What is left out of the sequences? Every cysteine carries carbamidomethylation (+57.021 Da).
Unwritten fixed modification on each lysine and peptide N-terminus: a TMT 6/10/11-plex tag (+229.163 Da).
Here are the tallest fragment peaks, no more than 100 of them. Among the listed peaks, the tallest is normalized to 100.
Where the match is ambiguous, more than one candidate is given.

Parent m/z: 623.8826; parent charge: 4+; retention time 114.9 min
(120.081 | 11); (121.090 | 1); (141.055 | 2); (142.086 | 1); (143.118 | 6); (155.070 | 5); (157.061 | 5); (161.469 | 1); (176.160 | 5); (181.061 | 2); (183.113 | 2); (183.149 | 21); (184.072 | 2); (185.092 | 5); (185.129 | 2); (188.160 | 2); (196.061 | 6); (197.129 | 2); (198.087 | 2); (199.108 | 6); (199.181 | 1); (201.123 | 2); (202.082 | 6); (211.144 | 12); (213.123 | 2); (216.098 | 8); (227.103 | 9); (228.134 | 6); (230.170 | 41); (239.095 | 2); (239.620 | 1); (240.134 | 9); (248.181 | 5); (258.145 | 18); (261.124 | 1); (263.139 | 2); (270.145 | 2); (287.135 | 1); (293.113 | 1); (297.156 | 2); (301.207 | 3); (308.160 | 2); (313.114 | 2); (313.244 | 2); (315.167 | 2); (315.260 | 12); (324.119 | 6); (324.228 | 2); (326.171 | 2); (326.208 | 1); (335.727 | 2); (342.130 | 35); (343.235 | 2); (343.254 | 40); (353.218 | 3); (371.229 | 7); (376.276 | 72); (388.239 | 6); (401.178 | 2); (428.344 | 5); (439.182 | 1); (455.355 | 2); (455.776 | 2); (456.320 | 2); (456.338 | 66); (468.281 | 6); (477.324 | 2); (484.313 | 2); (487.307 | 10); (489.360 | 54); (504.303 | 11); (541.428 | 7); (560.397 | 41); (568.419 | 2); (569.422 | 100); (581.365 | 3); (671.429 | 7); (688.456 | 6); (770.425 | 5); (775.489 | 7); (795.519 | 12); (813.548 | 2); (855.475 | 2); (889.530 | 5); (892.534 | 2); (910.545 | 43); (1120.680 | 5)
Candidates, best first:
1. LLLPEDPLISGLLNSQALK | 99%
Modified residues: only the fixed ones
Elemental formula: C109[13C]8H200N24[15N]2O32
Backbone bonds with an ion: 12 of 18
Organism: Mus musculus
Observed mass: 2491.501 Da
Peak assignments: b3 (569.422), y1 (376.276), b2 (456.338), y2 (489.360), b6 (910.545), whole tag (230.170), y3 (560.397), b1 (343.254), internal-PED (342.130), internal-LP-CO (183.149), internal-ISG (258.145), internal-LP (211.144), a1 (315.260), b5 (795.519), internal-PE (227.103), internal-ISG-H2O (240.134), internal-SQ (216.098), a3 (541.428), y5 (775.489), y4-NH3 (671.429), internal-LISG (371.229), y4 (688.456), internal-PE-CO (199.108), internal-LN (228.134), internal-PLISG (468.281), internal-PED-H2O (324.119), internal-NS (202.082), a2 (428.344), y6 (889.530), b8 (1120.680), internal-PLISGL (581.365), internal-NS-H2O (184.072), b6-H2O (892.534), internal-LNS-H2O (297.156), internal-IS-H2O (183.113), internal-LNS (315.167), internal-LLP (324.228), internal-DPL (326.171), internal-AL (185.129), internal-IS (201.123), internal-SQ-H2O (198.087), internal-NSQA (401.178), internal-PEDP (439.182), internal-SQA (287.135)

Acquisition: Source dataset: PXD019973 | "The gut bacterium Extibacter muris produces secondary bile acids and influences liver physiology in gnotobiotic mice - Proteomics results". The specimen is from Mus musculus. Mice were colonized from birth with the minimal microbiota Oligo-MM with or without Extibacter muris and fed a low-fat or high-fat diet for eight weeks. Liver proteomes were measured by TMT-labelled untargeted proteomics to assess the effect of E. muris colonization. Sample details: material: liver. Proteins were cut into peptides with trypsin. The mass spectrometer was Q Exactive HF.